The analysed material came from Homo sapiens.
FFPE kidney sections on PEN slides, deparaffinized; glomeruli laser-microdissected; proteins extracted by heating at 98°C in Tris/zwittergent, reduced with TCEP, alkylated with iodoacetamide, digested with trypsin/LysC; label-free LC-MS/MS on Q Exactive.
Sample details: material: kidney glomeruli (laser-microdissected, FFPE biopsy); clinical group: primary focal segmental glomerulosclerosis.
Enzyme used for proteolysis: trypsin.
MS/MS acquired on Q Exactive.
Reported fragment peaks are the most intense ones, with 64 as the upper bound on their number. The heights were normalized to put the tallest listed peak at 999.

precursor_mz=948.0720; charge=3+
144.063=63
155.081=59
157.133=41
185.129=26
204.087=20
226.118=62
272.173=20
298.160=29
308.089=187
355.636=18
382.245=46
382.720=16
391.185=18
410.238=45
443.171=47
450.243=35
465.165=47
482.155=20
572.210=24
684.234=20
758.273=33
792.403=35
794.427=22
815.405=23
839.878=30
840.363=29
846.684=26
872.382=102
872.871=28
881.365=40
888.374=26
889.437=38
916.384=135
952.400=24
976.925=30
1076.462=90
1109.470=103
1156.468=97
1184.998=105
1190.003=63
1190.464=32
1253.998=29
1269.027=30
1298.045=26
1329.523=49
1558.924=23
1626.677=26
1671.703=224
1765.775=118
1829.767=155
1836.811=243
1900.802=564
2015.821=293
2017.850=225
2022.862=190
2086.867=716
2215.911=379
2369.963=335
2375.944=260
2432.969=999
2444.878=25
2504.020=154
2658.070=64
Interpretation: ALGPAGC(cam)EADASAPATC(cam)AEM(ox)RC(cam)EFGAR - 90%
Monoisotopic mass: 2841.1939 Da
Precursor mass error: +0.1 ppm
Matched intensity: 66%
Backbone bonds with an ion: 11 of 26
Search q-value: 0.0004
Residues whose order the peaks leave open: A1-L2, G3-P4, S12-A18, E19-E23, F24-R27
Peak assignments: 155.081 is internal GP | 157.133 is a2 | 185.129 is b2 | 226.118 is internal GPA | 382.245 is a5 | 410.238 is b5 | 450.243 is y4 | 1671.703 is b18 | 1765.775 is y16-CH4SO | 1829.767 is y16 | 1836.811 is y17-CH4SO | 1900.802 is y17 | 2015.821 is y18 | 2022.862 is y19-CH4SO | 2086.867 is y19 | 2215.911 is y20 | 2375.944 is y21 | 2432.969 is y22 | 2504.020 is y23 | 2658.070 is y25